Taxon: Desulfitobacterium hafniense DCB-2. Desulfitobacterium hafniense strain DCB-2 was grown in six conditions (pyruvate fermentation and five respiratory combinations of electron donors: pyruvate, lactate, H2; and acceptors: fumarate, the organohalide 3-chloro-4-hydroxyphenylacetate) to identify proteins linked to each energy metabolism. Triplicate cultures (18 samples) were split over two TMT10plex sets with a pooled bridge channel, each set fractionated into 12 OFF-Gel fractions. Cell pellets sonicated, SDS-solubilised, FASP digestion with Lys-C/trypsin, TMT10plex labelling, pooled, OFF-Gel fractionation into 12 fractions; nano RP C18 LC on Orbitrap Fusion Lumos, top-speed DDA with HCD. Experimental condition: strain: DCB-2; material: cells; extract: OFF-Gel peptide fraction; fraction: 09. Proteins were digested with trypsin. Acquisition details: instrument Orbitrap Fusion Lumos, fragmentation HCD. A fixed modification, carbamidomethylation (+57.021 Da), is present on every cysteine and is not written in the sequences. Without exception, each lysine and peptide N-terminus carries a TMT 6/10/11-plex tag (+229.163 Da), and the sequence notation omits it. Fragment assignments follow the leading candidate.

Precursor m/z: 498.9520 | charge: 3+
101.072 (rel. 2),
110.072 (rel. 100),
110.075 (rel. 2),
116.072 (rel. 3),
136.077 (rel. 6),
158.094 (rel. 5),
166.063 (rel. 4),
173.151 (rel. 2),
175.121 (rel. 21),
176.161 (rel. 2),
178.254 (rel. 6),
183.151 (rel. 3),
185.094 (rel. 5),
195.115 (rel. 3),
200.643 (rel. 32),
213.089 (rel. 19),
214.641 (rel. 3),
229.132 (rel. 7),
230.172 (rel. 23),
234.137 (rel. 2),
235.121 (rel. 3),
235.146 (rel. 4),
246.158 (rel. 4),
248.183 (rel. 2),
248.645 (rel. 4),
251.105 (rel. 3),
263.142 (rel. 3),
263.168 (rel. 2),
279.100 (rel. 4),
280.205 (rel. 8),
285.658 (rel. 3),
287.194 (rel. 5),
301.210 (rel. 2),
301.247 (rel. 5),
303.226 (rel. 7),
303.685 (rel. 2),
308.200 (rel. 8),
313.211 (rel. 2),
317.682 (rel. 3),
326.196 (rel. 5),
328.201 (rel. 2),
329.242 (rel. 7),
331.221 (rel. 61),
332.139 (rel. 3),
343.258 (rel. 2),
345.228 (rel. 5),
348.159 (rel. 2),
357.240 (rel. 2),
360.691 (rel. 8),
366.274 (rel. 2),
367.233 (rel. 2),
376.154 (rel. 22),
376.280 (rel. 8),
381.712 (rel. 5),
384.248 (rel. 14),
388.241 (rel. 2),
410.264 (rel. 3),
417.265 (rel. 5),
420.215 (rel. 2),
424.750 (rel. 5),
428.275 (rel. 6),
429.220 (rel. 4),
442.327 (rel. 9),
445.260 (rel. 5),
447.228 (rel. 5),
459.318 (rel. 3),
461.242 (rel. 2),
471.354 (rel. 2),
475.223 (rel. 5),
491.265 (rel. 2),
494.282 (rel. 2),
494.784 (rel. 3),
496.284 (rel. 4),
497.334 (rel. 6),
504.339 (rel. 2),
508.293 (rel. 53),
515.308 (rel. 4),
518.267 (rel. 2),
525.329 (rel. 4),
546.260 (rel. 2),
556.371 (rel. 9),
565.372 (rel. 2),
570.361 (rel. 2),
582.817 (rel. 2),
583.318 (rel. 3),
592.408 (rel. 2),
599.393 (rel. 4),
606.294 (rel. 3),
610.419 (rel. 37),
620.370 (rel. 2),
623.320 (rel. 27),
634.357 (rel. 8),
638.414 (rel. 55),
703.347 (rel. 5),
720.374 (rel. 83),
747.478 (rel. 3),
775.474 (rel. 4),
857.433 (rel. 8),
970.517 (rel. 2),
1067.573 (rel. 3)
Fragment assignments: 175.121 y1, 246.158 y2, 345.228 y3, 508.293 y4, 623.320 y5, 720.374 y6, 360.691 y6(2+), 857.433 y7, 429.220 y7(2+), 970.517 y8, 1067.573 y9, 582.817 y10(2+), 331.221 b1, 428.275 b2, 525.329 b3, 638.414 b4, 775.474 b5, 388.241 b5(2+), 494.282 b7(2+), 158.094 y1-NH3, 229.132 y2-NH3, 328.201 y3-NH3, 491.265 y4-NH3, 606.294 y5-NH3, 703.347 y6-NH3, 420.215 y7-H2O(2+), 410.264 b2-H2O, 303.226 a1, 497.334 a3, 610.419 a4, 747.478 a5, 185.094 int(PD-CO), 195.115 int(PP), 213.089 int(PD), 235.121 int(HP), 235.146 int(YV-CO), 251.105 int(DY-CO), 263.142 int(YV), 279.100 int(DY), 308.200 int(PPI), 376.154 int(PDY), 445.260 int(PPIH), 475.223 int(PDYV), 546.260 int(PDYVA), 110.072 H immonium, 136.077 Y immonium, 230.172 intact tag, 494.784 b7(2+) iso1, 583.318 y10(2+) iso1
Proposed sequence: TPPIHPDYVAR
Certainty: 99%
PTMs: only the fixed ones
Elemental formula: C66[13C]4H108N17[15N]O18
Calculated monoisotopic mass: 1493.8194 Da
Precursor error: +9.9 ppm
Species: Desulfitobacterium hafniense
Residues whose order the peaks leave open: none